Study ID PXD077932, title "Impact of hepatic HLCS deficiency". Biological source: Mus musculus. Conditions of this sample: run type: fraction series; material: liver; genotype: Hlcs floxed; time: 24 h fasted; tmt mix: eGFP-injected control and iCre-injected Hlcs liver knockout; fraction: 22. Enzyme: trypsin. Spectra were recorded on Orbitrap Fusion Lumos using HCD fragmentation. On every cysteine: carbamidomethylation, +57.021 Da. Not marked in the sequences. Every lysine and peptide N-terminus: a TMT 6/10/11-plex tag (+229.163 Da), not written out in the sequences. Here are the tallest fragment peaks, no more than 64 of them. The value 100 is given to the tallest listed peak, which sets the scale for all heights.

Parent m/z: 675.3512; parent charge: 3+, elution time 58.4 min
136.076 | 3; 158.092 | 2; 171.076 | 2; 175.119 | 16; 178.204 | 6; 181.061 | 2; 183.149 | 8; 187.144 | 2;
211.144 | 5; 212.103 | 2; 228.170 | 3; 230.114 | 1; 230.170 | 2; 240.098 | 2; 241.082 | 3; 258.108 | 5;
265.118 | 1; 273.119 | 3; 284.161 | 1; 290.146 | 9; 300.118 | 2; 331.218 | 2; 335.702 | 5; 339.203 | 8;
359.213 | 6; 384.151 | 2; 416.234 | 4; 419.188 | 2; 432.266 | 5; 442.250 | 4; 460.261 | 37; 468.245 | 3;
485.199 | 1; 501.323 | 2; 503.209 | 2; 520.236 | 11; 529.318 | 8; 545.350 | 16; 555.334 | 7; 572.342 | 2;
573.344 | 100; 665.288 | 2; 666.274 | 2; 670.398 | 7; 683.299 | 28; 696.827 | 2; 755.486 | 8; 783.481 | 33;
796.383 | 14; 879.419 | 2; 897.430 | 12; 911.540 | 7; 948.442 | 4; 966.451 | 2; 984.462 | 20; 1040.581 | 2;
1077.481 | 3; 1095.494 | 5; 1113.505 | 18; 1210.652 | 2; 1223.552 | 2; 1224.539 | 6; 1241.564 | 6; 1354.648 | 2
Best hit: ETIPLQESTLYTEDR
Conf.: 99%
Monoisotopic mass: 2023.0313 Da; Precursor error: +0.3 ppm; Explained intensity: 89%; Bonds covered: 14 of 14; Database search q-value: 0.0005; Observed mass: 2023.032 Da
Peaks accounted for:
* 136.08 = imm Y
* 158.09 = y1-NH3
* 175.12 = y1
* 183.15 = internal-IP-CO
* 211.14 = internal-IP
* 230.11 = internal-QE-CO
* 230.17 = whole tag
* 240.10 = internal-QE-H2O
* 258.11 = internal-QE
* 265.12 = internal-YT
* 273.12 = y2-NH3
* 290.15 = y2
* 331.22 = a1
* 339.20 = internal-PLQ
* 359.21 = b1
* 419.19 = y3
* 432.27 = a2
* 442.25 = b2-H2O
* 460.26 = b2
* 468.25 = internal-PLQE
* 503.21 = y4-NH3
* 520.24 = y4
* 545.35 = a3
* 555.33 = b3-H2O
* 573.34 = b3
* 665.29 = y5-H2O
* 666.27 = y5-NH3
* 670.40 = b4
* 683.30 = y5
* 755.49 = a5
* 783.48 = b5
* 796.38 = y6
* 879.42 = y7-H2O
* 897.43 = y7
* 911.54 = b6
* 966.45 = y8-H2O
* 984.46 = y8
* 1040.58 = b7
* 1095.49 = y9-H2O
* 1113.51 = y9
* 1210.65 = b9-H2O
* 1223.55 = y10-H2O
* 1224.54 = y10-NH3
* 1241.56 = y10
* 1354.65 = y11